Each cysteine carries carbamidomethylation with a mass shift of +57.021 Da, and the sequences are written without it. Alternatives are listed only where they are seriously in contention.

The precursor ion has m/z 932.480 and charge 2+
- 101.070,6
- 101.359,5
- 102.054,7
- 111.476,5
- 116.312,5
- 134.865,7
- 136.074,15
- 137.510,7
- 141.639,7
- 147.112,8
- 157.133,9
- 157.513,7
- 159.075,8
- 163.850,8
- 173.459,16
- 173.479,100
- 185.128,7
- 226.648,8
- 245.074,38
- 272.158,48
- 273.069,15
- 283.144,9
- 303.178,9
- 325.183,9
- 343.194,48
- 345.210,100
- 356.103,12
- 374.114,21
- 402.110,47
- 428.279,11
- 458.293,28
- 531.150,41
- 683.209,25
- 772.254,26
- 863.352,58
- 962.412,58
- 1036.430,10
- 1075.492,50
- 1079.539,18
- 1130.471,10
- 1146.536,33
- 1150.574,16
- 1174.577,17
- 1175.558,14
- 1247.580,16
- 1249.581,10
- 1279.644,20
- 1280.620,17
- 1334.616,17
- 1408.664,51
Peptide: TGLAIEEACYAQVIPTK
Confidence: 0.99
Mods: only the fixed ones | Chemical formula: C82H134N20O27S | Source protein: Methylglutaconyl-mitochondrial (ROHU_010417, A0A498LUF6) | Species: Labeo rohita | Observed mass: 1862.945 Da | Residues whose order the peaks leave open: T1-G2, C9-V13, P15-T16
Peak annotations:
101.070: imm Q
102.054: imm E
136.074: imm Y
147.112: y1
159.075: b2
272.158: b3
325.183: b4-H2O
343.194: b4
345.210: y3
458.293: y4
1079.539: y9
1150.574: y10
1408.664: y12

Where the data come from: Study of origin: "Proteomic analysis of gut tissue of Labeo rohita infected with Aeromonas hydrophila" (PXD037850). The sample derives from Labeo rohita. Experimental condition: material: intestine tissue; treatment: vehicle (PBS injection); time: 48 hours post infection. Proteolysis: trypsin. Spectra were recorded on Orbitrap Fusion using HCD fragmentation.